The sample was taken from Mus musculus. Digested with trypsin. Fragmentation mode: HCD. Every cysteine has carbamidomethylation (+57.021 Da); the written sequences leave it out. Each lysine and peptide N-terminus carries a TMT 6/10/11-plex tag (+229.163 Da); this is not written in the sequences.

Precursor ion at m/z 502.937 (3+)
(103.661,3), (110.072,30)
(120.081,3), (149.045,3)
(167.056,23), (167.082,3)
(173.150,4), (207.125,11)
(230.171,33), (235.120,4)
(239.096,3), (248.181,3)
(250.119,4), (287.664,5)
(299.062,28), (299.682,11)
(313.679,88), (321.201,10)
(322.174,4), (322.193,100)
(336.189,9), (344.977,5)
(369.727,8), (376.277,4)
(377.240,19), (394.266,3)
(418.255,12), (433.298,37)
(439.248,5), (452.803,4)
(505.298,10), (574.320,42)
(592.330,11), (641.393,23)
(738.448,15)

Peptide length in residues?
9 residues in total.

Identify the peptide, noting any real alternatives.
1. FQS[+79.9663]PPHAGK	very strong

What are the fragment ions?
m/z 110.072: imm H
m/z 120.081: imm F
m/z 230.171: tag ion
m/z 321.201: y4 2+
m/z 369.727: y5 2+
m/z 376.277: y1
m/z 377.240: b1
m/z 418.255: y6 2+
m/z 433.298: y2
m/z 505.298: b2
m/z 574.320: b3-H3PO4
m/z 641.393: y4
m/z 738.448: y5

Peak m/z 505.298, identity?
What appears at m/z 505.298 is b2, namely the first 2 residues (FQ), charge 1+.

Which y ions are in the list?
y1, y2, y4, y5 and y6.